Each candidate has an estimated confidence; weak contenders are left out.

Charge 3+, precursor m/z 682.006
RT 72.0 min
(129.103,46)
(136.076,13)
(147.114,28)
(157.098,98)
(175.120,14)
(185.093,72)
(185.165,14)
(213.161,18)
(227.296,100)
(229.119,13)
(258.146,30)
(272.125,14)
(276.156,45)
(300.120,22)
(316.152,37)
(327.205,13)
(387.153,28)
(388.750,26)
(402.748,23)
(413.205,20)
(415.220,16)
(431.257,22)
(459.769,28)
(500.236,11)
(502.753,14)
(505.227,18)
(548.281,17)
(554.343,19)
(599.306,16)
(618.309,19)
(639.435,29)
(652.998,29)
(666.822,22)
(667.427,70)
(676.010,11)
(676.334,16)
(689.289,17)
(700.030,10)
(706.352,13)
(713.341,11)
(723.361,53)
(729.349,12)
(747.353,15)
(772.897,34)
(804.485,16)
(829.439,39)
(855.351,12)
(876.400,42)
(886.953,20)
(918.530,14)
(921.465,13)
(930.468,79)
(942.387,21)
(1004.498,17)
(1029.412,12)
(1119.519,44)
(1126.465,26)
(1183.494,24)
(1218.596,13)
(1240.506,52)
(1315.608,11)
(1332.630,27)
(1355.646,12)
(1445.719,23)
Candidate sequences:
1. SPSDLVLNVDKEELNDEK: confident, 99%
Mods: none; Elemental formula: C86H142N22O35; Matched intensity: 65%; Stretches of unproven order: N15-D16
Ions assigned:
| m/z | ion |
|---|---|
| 129.103 | y1-H2O+ |
| 147.114 | y1+ |
| 157.098 | a2+ |
| 185.093 | b2+ |
| 185.165 | internal-LV-CO |
| 213.161 | internal-LV |
| 229.119 | internal-DL |
| 258.146 | y2-H2O+ |
| 272.125 | b3+ |
| 276.156 | y2+ |
| 300.120 | internal-PSD |
| 316.152 | internal-SDL |
| 327.205 | internal-VLN |
| 387.153 | b4+ |
| 413.205 | internal-PSDL |
| 415.220 | internal-SDLV |
| 500.236 | b5+ |
| 502.753 | y8++ |
| 505.227 | y4+ |
| 599.306 | b6+ |
| 618.309 | y5+ |
| 652.998 | y17+++ |
| 666.822 | y11++ |
| 676.010 | parent-H2O+++ |
| 676.334 | parent-NH3+++ |
| 723.361 | y12++ |
| 729.349 | y6-H2O+ |
| 747.353 | y6+ |
| 772.897 | y13++ |
| 829.439 | y14++ |
| 876.400 | y7+ |
| 886.953 | y15++ |
| 921.465 | y16-H2O++ |
| 930.468 | y16++ |
| 1004.498 | y8+ |
| 1119.519 | y9+ |
| 1218.596 | y10+ |
| 1315.608 | y11-NH3+ |
| 1332.630 | y11+ |
| 1445.719 | y12+ |

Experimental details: Origin (species): Arabidopsis thaliana. Protease used: trypsin. The fragmentation method was HCD, and the measurements were made on Orbitrap Exploris 480.